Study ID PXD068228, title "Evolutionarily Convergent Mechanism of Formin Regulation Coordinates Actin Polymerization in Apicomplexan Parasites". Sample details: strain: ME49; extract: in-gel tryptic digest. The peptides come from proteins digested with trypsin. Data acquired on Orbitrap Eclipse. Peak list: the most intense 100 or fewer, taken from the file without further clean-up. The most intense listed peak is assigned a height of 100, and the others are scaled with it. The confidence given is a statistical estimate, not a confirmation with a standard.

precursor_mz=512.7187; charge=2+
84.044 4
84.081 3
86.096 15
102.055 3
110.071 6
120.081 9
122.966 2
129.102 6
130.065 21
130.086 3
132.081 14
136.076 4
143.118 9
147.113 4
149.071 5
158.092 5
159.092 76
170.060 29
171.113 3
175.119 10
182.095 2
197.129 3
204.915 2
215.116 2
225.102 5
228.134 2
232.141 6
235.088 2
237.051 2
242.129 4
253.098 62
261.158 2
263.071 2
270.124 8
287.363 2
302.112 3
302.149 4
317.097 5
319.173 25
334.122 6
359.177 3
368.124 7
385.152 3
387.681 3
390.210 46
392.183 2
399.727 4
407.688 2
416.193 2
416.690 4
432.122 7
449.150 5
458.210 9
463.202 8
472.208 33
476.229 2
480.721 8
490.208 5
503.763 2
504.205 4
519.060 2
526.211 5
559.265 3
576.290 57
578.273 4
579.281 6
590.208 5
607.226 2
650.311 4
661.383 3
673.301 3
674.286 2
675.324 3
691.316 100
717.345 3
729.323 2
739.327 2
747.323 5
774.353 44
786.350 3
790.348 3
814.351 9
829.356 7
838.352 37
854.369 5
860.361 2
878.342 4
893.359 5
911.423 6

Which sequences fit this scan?
WM[Oxidation]DWASGR (high, 99%)

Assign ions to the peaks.
691.316 [y6], 159.092 [imm(W)], 576.290 [y5], 390.210 [y4], 774.353 [y7-CH4SO], 838.352 [y7], 319.173 [y3], 175.119 [y1], 480.721 [parent-CH4SO^2], 270.124 [b2-CH4SO], 232.141 [y2], 334.122 [b2], 158.092 [y1-NH3], 449.150 [b3], 302.149 [y3-NH3], 504.205 [parent-NH3^2], 385.152 [b3-CH4SO], 302.112 [internal-DW], 559.265 [y5-NH3], 673.301 [y6-H2O], 674.286 [y6-NH3], 263.071 [internal-M[Oxidation]D], 215.116 [y2-NH3]

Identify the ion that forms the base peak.
The ion y6 accounts for m/z 691.316: the last 6 residues (DWASGR), charge 1+.